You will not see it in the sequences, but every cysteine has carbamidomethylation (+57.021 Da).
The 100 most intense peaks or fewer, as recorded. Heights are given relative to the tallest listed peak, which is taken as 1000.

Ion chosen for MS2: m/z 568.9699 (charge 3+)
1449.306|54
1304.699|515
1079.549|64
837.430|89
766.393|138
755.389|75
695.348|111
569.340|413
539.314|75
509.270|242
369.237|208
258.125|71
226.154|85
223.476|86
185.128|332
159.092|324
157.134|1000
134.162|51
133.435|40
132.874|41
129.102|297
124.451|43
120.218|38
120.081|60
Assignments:
F immonium 120.08
y1-H2O 129.10
a2 157.13
W immonium 159.09
b2 185.13
int. PK 226.15
int. AW 258.13
y4 509.27
int. PKELA 539.31
y5 695.35
b7 755.39
y6 766.39
y7 837.43
y9 1079.55
y11 1304.70
Candidate: AITDPKELAAWFNTK
Confidence: 0.99
Molecular formula: C79H121N19O23; Explained intensity: 78%; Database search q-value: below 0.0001; Protein match: Activator of Hsp90 ATPase 1 family protein (NVIE_027440, A0A060HUB9)

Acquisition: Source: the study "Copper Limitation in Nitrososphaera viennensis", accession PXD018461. Sample organism: Nitrososphaera viennensis EN76. Protease for the digest: trypsin. Instrument used: Q Exactive Plus. The peak lists were processed by MaxQuant, which moves fragments of known charge to their 1+ m/z.